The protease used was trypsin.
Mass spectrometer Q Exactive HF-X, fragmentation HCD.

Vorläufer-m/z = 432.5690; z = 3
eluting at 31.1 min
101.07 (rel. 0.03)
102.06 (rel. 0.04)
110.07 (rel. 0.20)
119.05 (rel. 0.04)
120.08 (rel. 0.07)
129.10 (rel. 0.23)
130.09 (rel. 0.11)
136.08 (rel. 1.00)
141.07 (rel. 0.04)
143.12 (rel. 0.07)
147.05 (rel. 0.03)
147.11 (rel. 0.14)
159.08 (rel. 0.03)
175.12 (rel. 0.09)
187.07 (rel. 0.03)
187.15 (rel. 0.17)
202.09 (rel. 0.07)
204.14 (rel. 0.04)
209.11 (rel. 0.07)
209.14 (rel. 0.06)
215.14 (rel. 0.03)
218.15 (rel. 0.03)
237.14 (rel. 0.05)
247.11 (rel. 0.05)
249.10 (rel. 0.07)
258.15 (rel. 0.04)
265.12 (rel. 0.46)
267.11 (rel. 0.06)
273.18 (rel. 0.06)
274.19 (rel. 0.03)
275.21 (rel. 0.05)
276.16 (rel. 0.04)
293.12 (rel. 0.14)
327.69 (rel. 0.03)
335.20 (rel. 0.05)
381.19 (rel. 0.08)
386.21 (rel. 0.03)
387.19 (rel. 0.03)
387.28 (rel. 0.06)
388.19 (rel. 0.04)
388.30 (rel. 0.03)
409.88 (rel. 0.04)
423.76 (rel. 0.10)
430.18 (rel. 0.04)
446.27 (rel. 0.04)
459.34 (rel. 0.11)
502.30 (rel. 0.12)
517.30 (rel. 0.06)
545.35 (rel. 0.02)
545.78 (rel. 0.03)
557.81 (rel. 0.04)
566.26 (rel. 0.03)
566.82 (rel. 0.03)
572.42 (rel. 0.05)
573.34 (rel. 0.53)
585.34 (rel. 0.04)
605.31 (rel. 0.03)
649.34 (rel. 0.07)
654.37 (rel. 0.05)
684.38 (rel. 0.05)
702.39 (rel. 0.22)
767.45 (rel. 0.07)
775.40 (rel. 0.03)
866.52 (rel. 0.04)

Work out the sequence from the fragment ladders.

Taking the precursor at m/z 432.5690 with its charge of 3+, we get a neutral mass of 1294.685 Da.

y ions read from the C-terminal end; the starting point is water plus a proton (19.018):
y1 147.11: +128.09 = K
y2 276.16: +129.05 = E
y4 517.30: +241.14 = a gap that could be L/I + Q
y5 654.37: +137.07 = H
y6 767.45: +113.08 = L/I
y7 866.52: +99.07 = V
Delta (MH+ - last y): 429.17 = a gap, left open

b ions, from the N-terminus, starting at a proton (1.007):
b2 293.12: +292.11 = a gap that could be E + Y
b3 430.18: +137.06 = H

Together the steps give [292.11 Da]HVLH[241.14 Da]EK, with each open stretch written as its mass. L stands for leucine or isoleucine, which have the same mass.

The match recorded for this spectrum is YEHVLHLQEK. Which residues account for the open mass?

Gap 292.11 -> YE (292.106)
Gap 241.14 -> LQ (241.143)
Peptide mass: 1294.667 Da (calculated).

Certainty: very strong
Peak labels: 147.11 -> y1 | 276.16 -> y2 | 517.30 -> y4 | 654.37 -> y5 | 327.69 -> y5^2 | 767.45 -> y6 | 866.52 -> y7 | 502.30 -> y8^2 | 335.20 -> y8^3 | 566.82 -> y9^2 | 293.12 -> b2 | 430.18 -> b3 | 129.10 -> y1-H2O | 130.09 -> y1-NH3 | 258.15 -> y2-H2O | 386.21 -> y3-H2O | 387.19 -> y3-NH3 | 557.81 -> y9-H2O^2 | 265.12 -> a2 | 209.14 -> int. HV-CO | 237.14 -> int. HV | 249.10 -> int. EH-H2O | 267.11 -> int. EH | 101.07 -> immonium Q | 102.06 -> immonium E | 110.07 -> immonium H | 136.08 -> immonium Y